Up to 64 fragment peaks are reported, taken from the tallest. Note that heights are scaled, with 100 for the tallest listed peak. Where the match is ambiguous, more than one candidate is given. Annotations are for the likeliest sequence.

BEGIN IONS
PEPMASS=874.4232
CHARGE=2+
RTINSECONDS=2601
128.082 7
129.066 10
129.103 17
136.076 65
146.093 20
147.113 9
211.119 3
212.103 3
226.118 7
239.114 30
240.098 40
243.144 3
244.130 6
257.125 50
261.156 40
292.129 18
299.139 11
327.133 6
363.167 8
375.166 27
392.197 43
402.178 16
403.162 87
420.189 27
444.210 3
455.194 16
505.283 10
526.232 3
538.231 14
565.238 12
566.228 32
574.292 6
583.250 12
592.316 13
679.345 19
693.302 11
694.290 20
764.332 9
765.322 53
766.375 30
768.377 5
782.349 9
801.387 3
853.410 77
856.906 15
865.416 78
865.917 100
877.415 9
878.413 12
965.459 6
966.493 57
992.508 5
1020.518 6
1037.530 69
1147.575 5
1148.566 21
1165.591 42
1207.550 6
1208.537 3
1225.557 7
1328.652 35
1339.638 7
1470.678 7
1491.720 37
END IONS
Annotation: y1+ +K = 147.113 | y2+ +N = 261.156 | y3+ +M = 392.197 | y4+ +I = 505.283 | y5+ +S = 592.316 | y6+ +S = 679.345 | y7+ +S = 766.375 | y8+ +S = 853.410 | y9+ +L = 966.493 | y10+ +A = 1037.530 | y11+ +Q = 1165.591 | y12+ +Y = 1328.652 | y13+ +Y = 1491.720 | b2+ +QQ = 257.125 | b3+ +Y = 420.189 | b4+ +Y = 583.250 | b6+ +QA = 782.349 | y1-H2O+ = 129.103 | y2-H2O+ = 243.144 | y2-NH3+ = 244.130 | y3-NH3+ = 375.166 | y11-H2O+ = 1147.575 | y11-NH3+ = 1148.566 | y14-H2O++ = 801.387 | b2-H2O+ = 239.114 | b2-NH3+ = 240.098 | b3-H2O+ = 402.178 | b3-NH3+ = 403.162 | b4-H2O+ = 565.238 | b4-NH3+ = 566.228 | b5-H2O+ = 693.302 | b5-NH3+ = 694.290 | b6-H2O+ = 764.332 | b6-NH3+ = 765.322 | b7-H2O+ = 877.415 | b7-NH3+ = 878.413 | b11-H2O+ = 1225.557 | precursor-H2O++ = 865.416 | internal QY = 292.129 | internal YY-CO = 299.139 | internal YY = 327.133 | internal YQA = 363.167 | internal QYY = 455.194 | internal YYQA = 526.232 | imm Y = 136.076 | precursor-H2O++ isotope = 865.917
Candidate: QQYYQALSSSSIMNK [99%]
PTMs: none
Formula: C75H118N20O26S
Calculated mass: 1746.8247 Da
Matched intensity: 91%
Cleavages seen: 13 of 14
From protein: Tropomodulin-1 (TMOD1, P28289)
Neutral mass: 1746.832 Da
Stretches of unproven order: none

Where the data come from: Sample source (organism): Homo sapiens. These are HCD spectra.